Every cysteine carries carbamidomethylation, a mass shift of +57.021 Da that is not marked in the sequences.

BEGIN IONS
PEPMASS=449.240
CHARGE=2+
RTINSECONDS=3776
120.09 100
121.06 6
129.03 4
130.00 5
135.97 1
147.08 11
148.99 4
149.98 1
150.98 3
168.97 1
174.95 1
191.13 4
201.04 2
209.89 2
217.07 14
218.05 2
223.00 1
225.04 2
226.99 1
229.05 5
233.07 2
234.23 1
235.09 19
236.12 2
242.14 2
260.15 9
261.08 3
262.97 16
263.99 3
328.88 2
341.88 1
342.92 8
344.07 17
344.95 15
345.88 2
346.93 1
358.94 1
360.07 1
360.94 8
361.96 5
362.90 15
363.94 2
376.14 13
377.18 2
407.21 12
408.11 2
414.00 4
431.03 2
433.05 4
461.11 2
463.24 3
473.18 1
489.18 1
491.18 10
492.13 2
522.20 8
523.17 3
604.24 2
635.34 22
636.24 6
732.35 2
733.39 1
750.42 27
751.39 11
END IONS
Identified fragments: y1 147.08, y2 260.15, y3 407.21, y4 522.20, y5 635.34, y6 750.42, b2 262.97, b3 376.14, b4 491.18, y1-H2O 129.03, y1-NH3 130.00, y2-H2O 242.14, a2 235.09, a4 463.24, b3 isotope 377.18, y3 isotope 408.11, b4 isotope 492.13, y4 isotope 523.17, y5 isotope 636.24
Sequences that fit:
1. FDLDFLK | confident
Chemical formula: C44H64N8O12; Theoretical neutral mass: 896.4644 Da; Explained intensity: 39%; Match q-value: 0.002; Cleavage: one end was not made by the enzyme

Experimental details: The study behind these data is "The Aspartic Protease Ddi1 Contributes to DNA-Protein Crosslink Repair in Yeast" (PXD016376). The sample derives from Saccharomyces cerevisiae. Chromatin pellets in 8 M urea, reduced/alkylated, Benzonase plus LysC then trypsin digestion, C18 desalting; 50 cm C18 nano-LC (nLC1000) on Orbitrap Fusion, HCD/EThcD fragmentation, ion-trap MS/MS, SILAC quantification. Sample conditions: material: chromatin fraction. Proteins were cut into peptides with trypsin. Instrument: Orbitrap Fusion, HCD. Fragment masses are of low resolution, good to about 0.5 m/z.